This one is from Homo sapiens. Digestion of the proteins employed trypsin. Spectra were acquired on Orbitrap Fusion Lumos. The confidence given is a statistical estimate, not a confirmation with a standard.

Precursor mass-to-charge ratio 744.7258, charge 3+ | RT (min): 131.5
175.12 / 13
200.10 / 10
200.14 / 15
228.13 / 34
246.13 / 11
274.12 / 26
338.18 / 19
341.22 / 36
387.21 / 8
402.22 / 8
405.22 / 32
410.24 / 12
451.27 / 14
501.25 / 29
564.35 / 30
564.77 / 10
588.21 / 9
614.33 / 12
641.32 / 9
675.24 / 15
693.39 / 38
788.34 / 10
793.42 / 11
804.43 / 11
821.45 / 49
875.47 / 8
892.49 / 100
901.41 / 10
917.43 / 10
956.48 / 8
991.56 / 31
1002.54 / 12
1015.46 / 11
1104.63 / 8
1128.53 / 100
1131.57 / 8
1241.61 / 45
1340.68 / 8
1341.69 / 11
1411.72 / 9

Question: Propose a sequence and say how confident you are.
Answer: {"INLLSHDYGDIVAQELLYR": 0.99}

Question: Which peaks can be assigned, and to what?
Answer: y1 (175.12), y2 (338.18), y3 (451.27), y4 (564.35), y5 (693.39), y6 (821.45), y7 (892.49), y8 (991.56), y9 (1104.63), b2 (228.13), b3 (341.22), b7 (793.42), b8 (956.48), b10 (1128.53), b10^2 (564.77), b11 (1241.61), b12 (1340.68), b13 (1411.72), y6-NH3 (804.43), y6-H2O^2 (402.22), y7-NH3 (875.47), a2 (200.14), internal AQ (200.10)

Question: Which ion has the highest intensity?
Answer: Ion: b10. m/z: 1128.53. Corresponds to the first 10 residues (INLLSHDYGD), charge 1+.